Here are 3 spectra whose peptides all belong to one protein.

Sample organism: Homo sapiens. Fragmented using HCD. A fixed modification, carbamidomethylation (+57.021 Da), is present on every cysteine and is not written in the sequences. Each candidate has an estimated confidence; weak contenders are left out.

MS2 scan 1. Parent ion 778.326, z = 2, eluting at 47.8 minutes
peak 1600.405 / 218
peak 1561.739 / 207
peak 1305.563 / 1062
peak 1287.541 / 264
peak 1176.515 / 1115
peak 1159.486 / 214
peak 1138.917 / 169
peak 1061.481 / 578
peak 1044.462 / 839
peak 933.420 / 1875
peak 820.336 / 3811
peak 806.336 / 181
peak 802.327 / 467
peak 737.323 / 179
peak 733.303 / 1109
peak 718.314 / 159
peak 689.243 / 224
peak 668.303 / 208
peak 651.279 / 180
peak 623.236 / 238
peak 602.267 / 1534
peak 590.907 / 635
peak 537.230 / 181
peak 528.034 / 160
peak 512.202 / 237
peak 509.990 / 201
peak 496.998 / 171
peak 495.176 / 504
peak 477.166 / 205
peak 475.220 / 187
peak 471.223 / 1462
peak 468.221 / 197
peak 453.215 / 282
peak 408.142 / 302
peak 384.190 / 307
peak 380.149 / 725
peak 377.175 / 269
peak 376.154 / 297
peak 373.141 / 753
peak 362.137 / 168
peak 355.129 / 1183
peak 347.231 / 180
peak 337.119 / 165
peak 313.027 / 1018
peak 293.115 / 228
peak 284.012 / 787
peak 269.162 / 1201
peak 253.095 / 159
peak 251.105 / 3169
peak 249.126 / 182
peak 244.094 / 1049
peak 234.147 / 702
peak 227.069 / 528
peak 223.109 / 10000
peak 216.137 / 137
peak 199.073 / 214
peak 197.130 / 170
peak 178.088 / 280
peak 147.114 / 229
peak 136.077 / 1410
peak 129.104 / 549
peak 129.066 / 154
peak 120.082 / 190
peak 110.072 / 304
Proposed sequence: SYEDQLSMMSDHL 0.99
Assignments: 223.109 -> a2, 820.336 -> y7, 251.105 -> b2, 933.420 -> y8, 602.267 -> y5, 471.223 -> y4, 136.077 -> Y immonium, 269.162 -> y2, 355.129 -> internal EDQ-H2O, 1176.515 -> y10, 733.303 -> y6, 1305.563 -> y11, 244.094 -> internal DQ, 1044.462 -> y9-NH3, 373.141 -> internal EDQ, 380.149 -> b3, 1061.481 -> y9, 495.176 -> b4, 802.327 -> y7-H2O, 384.190 -> y3, 110.072 -> H immonium, 408.142 -> internal YED, 453.215 -> y4-H2O, 1287.541 -> y11-H2O, 623.236 -> b5, 293.115 -> internal YE, 1159.486 -> y10-NH3, 477.166 -> b4-H2O, 806.336 -> b7-NH3, 362.137 -> b3-H2O, 718.314 -> b6-H2O, 253.095 -> internal DH

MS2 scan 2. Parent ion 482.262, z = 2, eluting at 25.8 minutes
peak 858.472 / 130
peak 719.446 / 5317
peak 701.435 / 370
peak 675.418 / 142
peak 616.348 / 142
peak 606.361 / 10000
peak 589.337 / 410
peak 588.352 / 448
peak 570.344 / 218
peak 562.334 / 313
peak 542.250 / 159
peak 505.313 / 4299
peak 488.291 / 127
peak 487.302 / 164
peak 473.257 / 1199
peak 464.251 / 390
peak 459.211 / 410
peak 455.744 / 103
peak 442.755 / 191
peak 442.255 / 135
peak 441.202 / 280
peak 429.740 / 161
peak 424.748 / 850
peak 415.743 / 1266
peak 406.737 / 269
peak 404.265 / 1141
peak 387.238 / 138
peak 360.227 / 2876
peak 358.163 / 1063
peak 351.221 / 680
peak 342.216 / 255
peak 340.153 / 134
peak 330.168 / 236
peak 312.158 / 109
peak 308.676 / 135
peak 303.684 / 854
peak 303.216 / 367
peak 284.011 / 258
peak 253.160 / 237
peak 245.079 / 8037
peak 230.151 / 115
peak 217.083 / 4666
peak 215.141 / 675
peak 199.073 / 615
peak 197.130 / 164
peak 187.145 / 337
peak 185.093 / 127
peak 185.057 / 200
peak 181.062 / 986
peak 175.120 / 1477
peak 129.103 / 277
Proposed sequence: DELTTTKR 0.99
Assignments: 606.361 -> y5, 245.079 -> b2, 719.446 -> y6, 217.083 -> a2, 505.313 -> y4, 360.227 -> y6^2, 175.120 -> y1, 415.743 -> y7-H2O^2, 473.257 -> prec-H2O^2, 404.265 -> y3, 358.163 -> b3, 303.684 -> y5^2, 424.748 -> y7^2, 351.221 -> y6-H2O^2, 215.141 -> internal LT, 588.352 -> y5-H2O, 459.211 -> b4, 589.337 -> y5-NH3, 701.435 -> y6-H2O, 303.216 -> y2, 187.145 -> internal LT-CO, 441.202 -> b4-H2O, 253.160 -> y4^2, 330.168 -> a3, 197.130 -> internal LT-H2O, 487.302 -> y4-H2O, 542.250 -> b5-H2O, 387.238 -> y3-NH3, 340.153 -> b3-H2O, 488.291 -> y4-NH3, 230.151 -> internal TK

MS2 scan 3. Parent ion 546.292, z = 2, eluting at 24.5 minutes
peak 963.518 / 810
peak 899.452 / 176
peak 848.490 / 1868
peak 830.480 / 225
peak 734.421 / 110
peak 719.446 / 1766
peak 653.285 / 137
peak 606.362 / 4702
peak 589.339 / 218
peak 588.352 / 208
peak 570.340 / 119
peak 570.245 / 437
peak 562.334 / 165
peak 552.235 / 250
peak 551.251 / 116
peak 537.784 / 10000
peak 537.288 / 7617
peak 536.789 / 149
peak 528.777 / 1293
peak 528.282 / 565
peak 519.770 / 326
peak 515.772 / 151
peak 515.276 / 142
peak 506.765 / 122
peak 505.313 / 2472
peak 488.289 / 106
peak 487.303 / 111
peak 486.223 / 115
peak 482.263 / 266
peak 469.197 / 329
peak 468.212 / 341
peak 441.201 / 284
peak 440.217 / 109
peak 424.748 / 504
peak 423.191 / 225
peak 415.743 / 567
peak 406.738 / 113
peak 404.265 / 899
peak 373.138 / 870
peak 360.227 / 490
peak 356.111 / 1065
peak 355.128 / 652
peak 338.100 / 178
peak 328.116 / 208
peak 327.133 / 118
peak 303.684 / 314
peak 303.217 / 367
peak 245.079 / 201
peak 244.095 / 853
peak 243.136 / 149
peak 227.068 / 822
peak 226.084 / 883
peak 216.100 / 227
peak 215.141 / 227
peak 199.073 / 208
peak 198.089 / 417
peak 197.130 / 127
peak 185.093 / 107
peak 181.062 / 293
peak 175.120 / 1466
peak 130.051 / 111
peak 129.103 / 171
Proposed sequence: QDELTTTKR 0.99
Assignments: 537.784 -> prec-NH3^2, 537.288 -> prec-H2O^2, 606.362 -> y5, 505.313 -> y4, 848.490 -> y7, 719.446 -> y6, 175.120 -> y1, 356.111 -> b3-NH3, 404.265 -> y3, 226.084 -> b2-H2O, 373.138 -> b3, 244.095 -> b2, 227.068 -> b2-NH3, 963.518 -> y8, 355.128 -> b3-H2O, 415.743 -> y7-H2O^2, 424.748 -> y7^2, 360.227 -> y6^2, 570.245 -> b5-NH3, 303.217 -> y2, 468.212 -> b4-H2O, 469.197 -> b4-NH3, 303.684 -> y5^2, 482.263 -> y8^2, 215.141 -> internal LT, 216.100 -> a2, 830.480 -> y7-H2O, 589.339 -> y5-NH3, 588.352 -> y5-H2O, 245.079 -> internal DE, 899.452 -> b8-H2O, 243.136 -> internal EL, 197.130 -> internal LT-H2O, 486.223 -> b4, 487.303 -> y4-H2O, 488.289 -> y4-NH3

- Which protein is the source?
  Protein phosphatase 1 regulatory subunit 21 (PPP1R21, Q6ZMI0).

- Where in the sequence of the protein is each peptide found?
  QDELTTTKR (728-736), DELTTTKR (729-736), SYEDQLSMMSDHL (737-749).

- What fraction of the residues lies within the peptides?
  22 of the 780 residues, or 3%.